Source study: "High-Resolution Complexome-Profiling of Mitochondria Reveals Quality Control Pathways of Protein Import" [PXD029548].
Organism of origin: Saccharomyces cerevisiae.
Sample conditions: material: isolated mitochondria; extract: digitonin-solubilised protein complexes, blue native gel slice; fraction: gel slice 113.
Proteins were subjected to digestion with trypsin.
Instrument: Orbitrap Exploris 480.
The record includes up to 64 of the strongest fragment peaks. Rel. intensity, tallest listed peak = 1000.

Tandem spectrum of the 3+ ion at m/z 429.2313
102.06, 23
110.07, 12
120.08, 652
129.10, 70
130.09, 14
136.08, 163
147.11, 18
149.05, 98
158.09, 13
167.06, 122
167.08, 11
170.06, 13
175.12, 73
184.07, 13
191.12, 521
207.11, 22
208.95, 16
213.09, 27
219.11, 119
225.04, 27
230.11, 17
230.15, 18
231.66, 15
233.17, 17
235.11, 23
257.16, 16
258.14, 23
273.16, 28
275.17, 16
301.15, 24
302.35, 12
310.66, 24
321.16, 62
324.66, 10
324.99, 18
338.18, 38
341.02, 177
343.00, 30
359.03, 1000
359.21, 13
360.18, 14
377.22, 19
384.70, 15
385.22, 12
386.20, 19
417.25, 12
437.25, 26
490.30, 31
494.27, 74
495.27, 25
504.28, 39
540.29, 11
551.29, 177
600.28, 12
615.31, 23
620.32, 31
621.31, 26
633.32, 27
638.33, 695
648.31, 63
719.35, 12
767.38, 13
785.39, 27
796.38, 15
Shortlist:
  TKFIYETQQK (prob. 99%)
Mods: none; Molecular formula: C59H92N14O18; Theoretical neutral mass: 1284.6714 Da; Explained intensity: 24%; Bonds covered: 7 of 9; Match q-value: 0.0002; From protein: Small ribosomal subunit protein mS43 (MRP1, P10662); Position in protein: 249-258; Residues whose order the peaks leave open: T1-K2, T7-Q8
Marked peaks: 147.11 (y(1)), 275.17 (y(2)), 504.28 (y(4)), 633.32 (y(5)), 796.38 (y(6)), 230.15 (b(2)), 377.22 (b(3)), 490.30 (b(4)), 129.10 (y(1)-H2O), 130.09 (y(1)-NH3), 257.16 (y(2)-H2O), 258.14 (y(2)-NH3), 385.22 (y(3)-H2O), 386.20 (y(3)-NH3), 615.31 (y(5)-H2O), 359.21 (b(3)-H2O), 102.06 (E immonium), 120.08 (F immonium), 136.08 (Y immonium)
Probably mixed in: AFSGGVYR, 2+, precursor 428.72. Ions: 175.12 (y(1)), 219.11 (b(2)), 338.18 (y(2)), 437.25 (y(3)), 494.27 (y(4)), 551.29 (y(5)), 638.33 (y(6)), 785.39 (y(7))